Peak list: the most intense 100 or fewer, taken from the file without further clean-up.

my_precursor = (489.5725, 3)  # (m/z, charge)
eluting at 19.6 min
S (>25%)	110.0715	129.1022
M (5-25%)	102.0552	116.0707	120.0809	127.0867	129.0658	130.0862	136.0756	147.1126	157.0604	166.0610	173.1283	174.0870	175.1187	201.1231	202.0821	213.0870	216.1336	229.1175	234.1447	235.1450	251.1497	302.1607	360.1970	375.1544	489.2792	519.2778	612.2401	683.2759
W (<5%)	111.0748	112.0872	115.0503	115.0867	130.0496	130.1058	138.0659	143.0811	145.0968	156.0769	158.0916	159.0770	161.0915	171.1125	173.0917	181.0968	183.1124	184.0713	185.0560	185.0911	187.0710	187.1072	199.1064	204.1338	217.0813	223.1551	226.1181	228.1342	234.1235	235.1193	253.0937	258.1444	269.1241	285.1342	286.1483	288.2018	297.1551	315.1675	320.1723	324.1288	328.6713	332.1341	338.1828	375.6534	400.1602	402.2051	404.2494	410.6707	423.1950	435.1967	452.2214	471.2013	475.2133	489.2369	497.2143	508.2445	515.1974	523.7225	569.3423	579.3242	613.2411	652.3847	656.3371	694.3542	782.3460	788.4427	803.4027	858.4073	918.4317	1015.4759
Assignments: {"147.1126": "y1 +K", "234.1447": "y2 +S", "404.2494": "y4 +AV", "519.2778": "y5 +D", "656.3371": "y6 +H", "328.6713": "y6^2", "803.4027": "y7 +F", "402.2051": "y7^2", "918.4317": "y8 +D", "1015.4759": "y9 +P", "508.2445": "y9^2", "202.0821": "b2 +NS", "315.1675": "b3 +I", "452.2214": "b4 +H", "129.1022": "y1-H2O", "130.0862": "y1-NH3", "216.1336": "y2-H2O", "184.0713": "b2-H2O", "185.0560": "b2-NH3", "297.1551": "b3-H2O", "435.1967": "b4-NH3", "523.7225": "b9-NH3^2", "174.0870": "a2", "159.0770": "internal-DA-CO", "171.1125": "internal-AV", "173.1283": "internal-SI-CO", "183.1124": "internal-SI-H2O", "185.0911": "internal-PD-CO", "187.0710": "internal-DA", "187.1072": "internal-VS", "201.1231": "internal-SI", "213.0870": "internal-PD", "223.1551": "internal-IH-CO", "235.1193": "internal-HP", "251.1497": "internal-IH", "253.0937": "internal-HD", "258.1444": "internal-AVS", "285.1342": "internal-FH", "320.1723": "internal-SIH-H2O", "324.1288": "internal-HDA", "338.1828": "internal-SIH", "400.1602": "internal-DFH", "423.1950": "internal-HDAV", "471.2013": "internal-FHDA", "497.2143": "internal-HPDF", "612.2401": "internal-PDFHD", "683.2759": "internal-PDFHDA", "110.0715": "imm H", "120.0809": "imm F", "111.0748": "imm H isotope", "130.1058": "y1-H2O isotope", "613.2411": "internal-PDFHD isotope"}
Call: NSIHPDFHDAVSK (confident)
Modifications: none
Calculated mass: 1465.6950 Da
Mass error: +0.5 ppm
Backbone bonds with an ion: 10 of 12
Neutral mass: 1465.696 Da

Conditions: Enzymatic digestion was performed using trypsin. Which fragmentation method? HCD.